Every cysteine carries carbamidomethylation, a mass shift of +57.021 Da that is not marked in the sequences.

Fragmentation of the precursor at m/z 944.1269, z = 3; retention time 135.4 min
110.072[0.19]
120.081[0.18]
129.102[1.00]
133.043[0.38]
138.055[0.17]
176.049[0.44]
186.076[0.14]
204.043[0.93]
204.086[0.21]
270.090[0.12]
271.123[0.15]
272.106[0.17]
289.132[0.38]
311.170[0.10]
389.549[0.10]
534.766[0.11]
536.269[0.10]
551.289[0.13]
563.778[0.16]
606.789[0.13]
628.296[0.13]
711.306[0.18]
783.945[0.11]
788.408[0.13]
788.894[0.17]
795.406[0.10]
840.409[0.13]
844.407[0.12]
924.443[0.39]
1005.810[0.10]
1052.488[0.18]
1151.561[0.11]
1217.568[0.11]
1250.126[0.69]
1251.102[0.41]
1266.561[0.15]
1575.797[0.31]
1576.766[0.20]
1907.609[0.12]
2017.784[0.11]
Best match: no reliable match
Precursor neutral mass: 2829.359 Da

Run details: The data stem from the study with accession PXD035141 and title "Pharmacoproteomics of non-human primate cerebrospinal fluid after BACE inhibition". Sample species: Macaca mulatta. Pharmacoproteomics of rhesus macaque cerebrospinal fluid after a single oral dose of the BACE inhibitor MBI-4 or vehicle, to find in vivo BACE1 substrates. CSF was sampled before dosing and at 12 and 24 h after dosing, with three animals per dose level. CSF (50 µL) digested with LysC and trypsin by FASP, desalted on C18 STAGE tips. 1 µg peptides on EASY-nLC 1000, 50 cm C18 column, 270 min gradient, Q Exactive, top 10 fragmentation, label-free quantification. Conditions of this sample: material: cerebrospinal fluid. Protein cleavage by trypsin. Acquired on Q Exactive with HCD.